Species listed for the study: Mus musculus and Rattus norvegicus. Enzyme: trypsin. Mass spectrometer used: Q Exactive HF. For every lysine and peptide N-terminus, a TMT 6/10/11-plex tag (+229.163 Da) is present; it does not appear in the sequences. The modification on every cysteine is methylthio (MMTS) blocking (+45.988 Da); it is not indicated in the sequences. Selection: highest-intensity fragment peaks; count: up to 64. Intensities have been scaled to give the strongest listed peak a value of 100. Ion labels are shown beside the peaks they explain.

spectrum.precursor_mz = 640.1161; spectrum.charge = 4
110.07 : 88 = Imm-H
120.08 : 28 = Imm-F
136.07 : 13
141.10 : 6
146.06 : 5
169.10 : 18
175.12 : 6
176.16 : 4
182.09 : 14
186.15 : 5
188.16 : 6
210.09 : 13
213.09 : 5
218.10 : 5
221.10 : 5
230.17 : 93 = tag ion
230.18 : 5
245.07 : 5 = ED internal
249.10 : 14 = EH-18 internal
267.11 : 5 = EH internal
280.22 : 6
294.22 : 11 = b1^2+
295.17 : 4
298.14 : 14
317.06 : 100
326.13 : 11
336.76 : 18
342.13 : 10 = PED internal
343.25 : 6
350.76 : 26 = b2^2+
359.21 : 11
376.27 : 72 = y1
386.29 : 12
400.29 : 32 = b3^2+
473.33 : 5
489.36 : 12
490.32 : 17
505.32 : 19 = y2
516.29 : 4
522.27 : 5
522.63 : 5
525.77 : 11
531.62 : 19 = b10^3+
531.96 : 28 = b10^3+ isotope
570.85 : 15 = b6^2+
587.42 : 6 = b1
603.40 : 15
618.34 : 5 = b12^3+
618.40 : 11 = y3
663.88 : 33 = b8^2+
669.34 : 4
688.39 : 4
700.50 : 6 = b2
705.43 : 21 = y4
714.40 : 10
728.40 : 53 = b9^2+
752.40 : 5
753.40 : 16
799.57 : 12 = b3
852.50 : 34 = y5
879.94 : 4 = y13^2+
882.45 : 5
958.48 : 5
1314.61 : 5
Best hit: KLVPEDADEHLFSLEK
Chance of being right: 0.99
Modified residues: only the fixed ones; Chemical formula: C108[13C]12H192N23[15N]3O34; Monoisotopic mass: 2556.4408 Da; Mass error: -2.1 ppm; Share of listed intensity explained: 61%; Bond coverage: 12 of 15